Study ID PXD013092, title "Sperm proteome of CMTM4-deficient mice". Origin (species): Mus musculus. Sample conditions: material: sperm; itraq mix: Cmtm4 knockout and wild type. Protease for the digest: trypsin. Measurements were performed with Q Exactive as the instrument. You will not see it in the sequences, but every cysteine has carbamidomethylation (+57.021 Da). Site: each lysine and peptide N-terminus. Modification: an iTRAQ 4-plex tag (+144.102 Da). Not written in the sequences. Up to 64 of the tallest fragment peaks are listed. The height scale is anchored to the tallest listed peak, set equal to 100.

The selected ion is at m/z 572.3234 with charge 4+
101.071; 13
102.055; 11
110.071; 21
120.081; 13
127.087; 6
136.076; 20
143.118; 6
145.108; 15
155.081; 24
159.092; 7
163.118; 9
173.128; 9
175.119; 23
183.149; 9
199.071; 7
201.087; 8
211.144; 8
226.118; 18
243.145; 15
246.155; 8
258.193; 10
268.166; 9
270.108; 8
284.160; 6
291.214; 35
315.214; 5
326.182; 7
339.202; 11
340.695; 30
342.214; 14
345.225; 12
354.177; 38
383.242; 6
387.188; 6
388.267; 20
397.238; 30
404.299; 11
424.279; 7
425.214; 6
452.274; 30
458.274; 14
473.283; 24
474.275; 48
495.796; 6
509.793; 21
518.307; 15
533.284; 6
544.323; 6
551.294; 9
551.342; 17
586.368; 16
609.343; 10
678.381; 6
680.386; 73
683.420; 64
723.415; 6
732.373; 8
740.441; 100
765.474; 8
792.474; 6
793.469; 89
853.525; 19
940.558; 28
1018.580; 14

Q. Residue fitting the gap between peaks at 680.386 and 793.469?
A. Peak-to-peak difference 113.083; matches leucine or isoleucine (L/I), residue mass 113.084.

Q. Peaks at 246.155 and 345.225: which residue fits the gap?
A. They sit 99.070 apart, and that matches valine (V) (residue mass 99.068).

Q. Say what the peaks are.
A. {"Imm-Q": 101.07, "Imm-E": 102.06, "Imm-H": 110.07, "int. PG-CO": 127.09, "intact tag": 145.11, "int. PG": 155.08, "y(1)": 175.12, "int. IP-CO": 183.15, "int. AE": 201.09, "int. IP": 211.14, "int. PGA": 226.12, "y(2)": 246.16, "int. IPG": 268.17, "b(2)": 315.21, "int. PLQ": 339.20, "b(5)^2": 340.70, "y(6)^2": 342.21, "y(3)": 345.23, "int. PGAQ": 354.18, "int. ESLG": 387.19, "b(6)^2": 397.24, "a(3)": 424.28, "int. PGAQA": 425.21, "b(3)": 452.27, "y(4)": 473.28, "b(8)^2": 474.28, "b(9)^2": 509.79, "b(4)": 551.34, "y(5)": 586.37, "b(11)^2": 609.34, "b(5)": 680.39, "y(6)": 683.42, "y(7)-NH3": 723.42, "y(7)": 740.44, "a(6)": 765.47, "b(6)": 793.47, "y(8)": 853.53, "y(9)": 940.56, "b(9)": 1018.58}

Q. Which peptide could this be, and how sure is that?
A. GIHVEIPGAQAESLGPLQVAR, probability 99%

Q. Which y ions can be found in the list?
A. y1, y2, y3, y4, y5, y6, y7, y8 and y9.